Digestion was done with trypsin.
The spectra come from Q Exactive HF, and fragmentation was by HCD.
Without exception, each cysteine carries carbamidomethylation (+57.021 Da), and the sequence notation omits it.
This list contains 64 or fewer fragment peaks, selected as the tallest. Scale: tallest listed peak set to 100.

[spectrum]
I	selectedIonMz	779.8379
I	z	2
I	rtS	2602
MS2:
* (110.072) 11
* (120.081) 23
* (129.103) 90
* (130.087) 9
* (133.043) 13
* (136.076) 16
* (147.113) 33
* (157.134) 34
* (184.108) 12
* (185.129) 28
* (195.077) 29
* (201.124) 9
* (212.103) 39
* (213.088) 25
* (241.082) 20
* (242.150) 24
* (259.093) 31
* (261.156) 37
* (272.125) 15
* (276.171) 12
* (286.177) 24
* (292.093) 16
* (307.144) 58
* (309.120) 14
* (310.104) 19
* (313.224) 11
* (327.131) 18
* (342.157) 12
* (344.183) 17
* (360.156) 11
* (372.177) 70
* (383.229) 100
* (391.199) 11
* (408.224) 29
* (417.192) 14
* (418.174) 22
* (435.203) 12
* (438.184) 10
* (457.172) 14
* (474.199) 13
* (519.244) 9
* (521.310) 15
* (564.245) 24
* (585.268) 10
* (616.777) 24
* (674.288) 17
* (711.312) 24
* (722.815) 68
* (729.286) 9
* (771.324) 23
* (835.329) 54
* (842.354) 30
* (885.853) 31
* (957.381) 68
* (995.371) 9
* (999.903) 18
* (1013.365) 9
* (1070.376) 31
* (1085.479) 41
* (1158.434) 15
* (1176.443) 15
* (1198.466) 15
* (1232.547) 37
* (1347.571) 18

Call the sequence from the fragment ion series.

For precursor m/z 779.8379 and charge 2+: neutral mass 1557.661 Da.

For the y series, read from the C-terminus and start from water plus a proton (19.018):
y1 147.113: +128.095 = K
y2 307.144: +160.031 = C(+57.02)
y3 435.203: +128.059 = Q
y4 564.245: +129.042 = E
y5 711.312: +147.067 = F
y6 842.354: +131.042 = M
y7 957.381: +115.027 = D
y8 1085.479: +128.098 = K
y9 1232.547: +147.068 = F
y10 1347.571: +115.024 = D
The last y ion falls 211.10 short of MH+, which corresponds to maybe N + P; order not shown

Here is the b series, read from the N-terminus and starting from a proton (1.007):
b2 212.103: +211.096 = maybe N + P; order not shown
b3 327.131: +115.028 = D
b4 474.199: +147.068 = F

So far the sequence reads (211.096 Da)DFKDMFEQCK, with masses in place of the unread parts.

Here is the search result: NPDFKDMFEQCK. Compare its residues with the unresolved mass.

211.096 Da is NP, whose residues add up to 211.096.
Peptide mass: 1557.659 Da (calculated).

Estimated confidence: 99%
Fragment assignments: 120.081 is imm(F); 129.103 is y1-H2O; 130.087 is y1-NH3; 133.043 is imm(C(cam)); 147.113 is y1; 184.108 is a2; 195.077 is b2-NH3; 212.103 is b2; 213.088 is int. PD; 276.171 is int. FK; 307.144 is y2; 309.120 is b3-H2O; 310.104 is b3-NH3; 327.131 is b3; 360.156 is int. PDF; 391.199 is int. DFK; 417.192 is y3-H2O; 418.174 is y3-NH3; 435.203 is y3; 457.172 is b4-NH3; 474.199 is b4; 564.245 is y4; 585.268 is b5-NH3; 616.777 is y9^2; 674.288 is y10^2; 711.312 is y5; 722.815 is y11^2; 771.324 is precursor-NH3^2; 842.354 is y6; 957.381 is y7; 1085.479 is y8; 1232.547 is y9; 1347.571 is y10